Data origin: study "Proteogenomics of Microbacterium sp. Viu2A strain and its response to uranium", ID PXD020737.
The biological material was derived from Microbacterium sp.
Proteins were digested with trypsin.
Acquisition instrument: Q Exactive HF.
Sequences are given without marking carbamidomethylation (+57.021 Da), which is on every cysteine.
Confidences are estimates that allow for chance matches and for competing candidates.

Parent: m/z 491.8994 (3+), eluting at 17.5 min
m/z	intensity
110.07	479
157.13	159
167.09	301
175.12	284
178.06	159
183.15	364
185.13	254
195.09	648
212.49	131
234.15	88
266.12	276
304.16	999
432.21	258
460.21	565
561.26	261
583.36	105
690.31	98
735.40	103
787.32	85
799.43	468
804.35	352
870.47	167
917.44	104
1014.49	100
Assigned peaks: 175.12 [y1], 304.16 [y2], 561.26 [y5], 690.31 [y6], 804.35 [y7], 917.44 [y8], 1014.49 [y9], 195.09 [b2], 266.12 [b3], 460.21 [b5], 787.32 [y7-NH3], 167.09 [a2], 432.21 [a5], 110.07 [immonium H]
Interpretation: GHAGHPLNEAADER
Match probability: 0.99
PTMs: none
Chemical formula: C60H92N22O22
Monoisotopic mass: 1472.6757 Da
Precursor mass error: +0.5 ppm
Matched intensity: 71%
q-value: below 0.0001